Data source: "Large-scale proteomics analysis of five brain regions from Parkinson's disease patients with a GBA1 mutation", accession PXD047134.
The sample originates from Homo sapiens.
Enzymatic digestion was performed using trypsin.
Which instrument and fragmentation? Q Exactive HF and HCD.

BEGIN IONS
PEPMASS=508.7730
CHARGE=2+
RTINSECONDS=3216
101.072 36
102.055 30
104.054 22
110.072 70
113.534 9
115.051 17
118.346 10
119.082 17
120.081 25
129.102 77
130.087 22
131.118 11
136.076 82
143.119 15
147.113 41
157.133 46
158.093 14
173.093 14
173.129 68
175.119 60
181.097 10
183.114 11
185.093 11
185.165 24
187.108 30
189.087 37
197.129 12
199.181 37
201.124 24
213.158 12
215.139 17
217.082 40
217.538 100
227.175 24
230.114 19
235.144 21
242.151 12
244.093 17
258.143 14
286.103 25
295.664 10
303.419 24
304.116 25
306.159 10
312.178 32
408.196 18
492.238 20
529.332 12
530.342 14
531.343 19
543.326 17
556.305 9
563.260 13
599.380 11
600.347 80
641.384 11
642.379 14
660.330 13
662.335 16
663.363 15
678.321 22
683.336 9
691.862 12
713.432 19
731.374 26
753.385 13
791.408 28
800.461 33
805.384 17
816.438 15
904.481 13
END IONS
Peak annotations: 175.119 (y1 +R), 543.326 (y5), 600.347 (y6 +G), 713.432 (y7 +I), 800.461 (y8 +S), 217.082 (b2 +SE), 304.116 (b3 +S), 158.093 (y1-17), 286.103 (b3-18), 189.087 (a2), 102.055 (immonium E)
Proposed sequence: SESIGGTPIR (99%)
Chemical formula: C42H73N13O16
Error: +1.6 ppm
Intensity explained: 22%